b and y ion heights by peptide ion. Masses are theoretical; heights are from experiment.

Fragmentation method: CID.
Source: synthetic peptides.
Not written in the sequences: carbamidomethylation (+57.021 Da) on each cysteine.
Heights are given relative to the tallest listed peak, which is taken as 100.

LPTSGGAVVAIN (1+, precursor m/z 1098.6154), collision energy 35
584.304|6 <b(7)>
683.372|22 <b(8)>
782.441|35 <b(9)>
853.478|51 <b(10)>
888.479|1 <y(10)>
966.562|100 <b(11)>
985.531|2 <y(11)>

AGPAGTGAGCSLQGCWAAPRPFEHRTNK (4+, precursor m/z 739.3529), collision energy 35
297.156|6 <b(4)>
328.185|1 <y(5)++>
354.177|3 <b(5)>
455.225|6 <b(6)>
537.283|7 <y(13)+++>
583.283|3 <b(8)>
592.818|3 <y(9)++>
609.634|10 <y(15)+++>
640.305|3 <b(9)>
641.344|16 <y(10)++>
652.320|11 <y(16)+++>
655.363|7 <y(5)>
676.863|24 <y(11)++>
690.015|9 <y(17)+++>
712.381|46 <y(12)++>
719.025|11 <y(18)+++>
772.369|7 <y(19)+++>
784.406|3 <y(6)>
791.376|10 <y(20)+++>
800.336|3 <b(10)>
805.421|31 <y(13)++>
813.036|3 <b(24)+++>
815.055|17 <y(21)+++>
834.062|40 <y(22)+++>
865.069|3 <b(25)+++>
867.745|24 <y(23)+++>
885.436|11 <y(14)++>
887.368|100 <b(11)>
910.431|13 <y(25)+++>
913.947|53 <y(15)++>
931.474|3 <y(7)>
936.766|6 <b(27)+++>
942.782|14 <y(26)+++>
961.789|6 <y(27)+++>
963.939|3 <b(20)++>
977.976|31 <y(16)++>
1000.452|4 <b(12)>
1034.518|4 <y(17)++>
1078.034|3 <y(18)++>
1128.510|1 <b(13)>
1150.520|1 <b(23)++>
1186.560|3 <y(20)++>
1345.562|1 <b(15)>

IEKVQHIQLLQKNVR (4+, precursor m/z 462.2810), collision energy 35
215.466|6 <y(5)+++>
243.134|6 <b(2)>
368.211|3 <b(6)++>
371.229|2 <b(3)>
379.238|1 <y(6)++>
388.230|7 <y(3)>
416.923|4 <y(10)+++>
424.753|2 <b(7)++>
435.780|3 <y(7)++>
444.266|3 <b(11)+++>
488.782|2 <b(8)++>
492.632|4 <y(12)+++>
499.809|6 <y(8)++>
516.325|5 <y(4)>
524.979|1 <b(13)+++>
535.330|100 <y(13)+++>
545.324|6 <b(9)++>
556.351|9 <y(9)++>
558.002|1 <b(14)+++>
578.344|16 <y(14)+++>
601.866|3 <b(10)++>
624.880|5 <y(10)++>
644.384|4 <y(5)>
665.896|3 <b(11)++>
688.910|5 <y(11)++>
735.415|2 <b(6)>
738.444|8 <y(12)++>
757.468|1 <y(6)>

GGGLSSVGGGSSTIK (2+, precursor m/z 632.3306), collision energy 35
260.197|3 <y(2)>
285.156|5 <b(4)>
361.245|4 <y(3)>
372.188|7 <b(5)>
403.224|5 <y(9)++>
446.740|1 <y(10)++>
448.277|8 <y(4)>
459.220|5 <b(6)>
490.256|2 <y(11)++>
535.309|11 <y(5)>
546.798|7 <y(12)++>
558.288|21 <b(7)>
575.309|13 <y(13)++>
592.330|15 <y(6)>
603.820|7 <y(14)++>
615.310|33 <b(8)>
649.352|23 <y(7)>
672.331|5 <b(9)>
706.373|100 <y(8)>
729.353|6 <b(10)>
805.441|31 <y(9)>
816.385|5 <b(11)>
892.473|24 <y(10)>
903.417|4 <b(12)>
979.505|30 <y(11)>
1004.464|2 <b(13)>
1117.548|5 <b(14)>

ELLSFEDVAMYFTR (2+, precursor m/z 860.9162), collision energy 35
243.134|2 <b(2)>
276.167|8 <y(2)>
356.218|5 <b(3)>
423.235|49 <y(3)>
443.250|5 <b(4)>
444.226|2 <y(7)++>
501.739|3 <y(8)++>
566.261|1 <y(9)++>
586.298|91 <y(4)>
590.318|6 <b(5)>
639.795|3 <y(10)++>
683.311|7 <y(11)++>
717.339|85 <y(5)>
719.361|15 <b(6)>
739.853|29 <y(12)++>
788.376|100 <y(6)>
796.395|5 <y(13)++>
834.388|22 <b(7)>
887.444|47 <y(7)>
933.456|18 <b(8)>
1002.471|44 <y(8)>
1004.494|30 <b(9)>
1131.514|58 <y(9)>
1135.534|24 <b(10)>
1278.582|28 <y(10)>
1298.597|27 <b(11)>
1365.614|44 <y(11)>
1445.666|9 <b(12)>
1478.698|12 <y(12)>
1546.713|7 <b(13)>

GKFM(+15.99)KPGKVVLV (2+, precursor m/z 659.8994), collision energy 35
231.170|4 <y(2)>
333.192|4 <b(3)>
429.307|1 <y(4)>
445.749|6 <b(8)++>
480.228|6 <b(4)>
495.284|7 <b(9)++>
544.818|67 <b(10)++>
567.341|11 <y(10)++>
601.360|100 <b(11)++>
608.323|16 <b(5)>
614.424|2 <y(6)>
705.375|1 <b(6)>
711.476|20 <y(7)>
839.571|10 <y(8)>
890.492|6 <b(8)>
986.607|6 <y(9)>
989.560|6 <b(9)>
1088.629|7 <b(10)>
1133.675|6 <y(10)>

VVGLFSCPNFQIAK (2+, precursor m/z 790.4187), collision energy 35
256.166|7 <b(3)>
331.234|9 <y(3)>
369.250|14 <b(4)>
409.232|3 <y(7)++>
459.293|14 <y(4)>
489.247|7 <y(8)++>
516.318|22 <b(5)>
532.763|5 <y(9)++>
603.350|10 <b(6)>
606.361|19 <y(5)>
662.840|12 <y(11)++>
691.350|47 <y(12)++>
720.404|7 <y(6)>
740.884|7 <y(13)++>
763.381|100 <b(7)>
817.457|93 <y(7)>
860.433|5 <b(8)>
974.476|10 <b(9)>
977.487|40 <y(8)>
1064.519|86 <y(9)>
1121.545|9 <b(10)>
1211.588|76 <y(10)>
1249.603|10 <b(11)>
1362.688|16 <b(12)>
1381.693|5 <y(12)>
1433.725|12 <b(13)>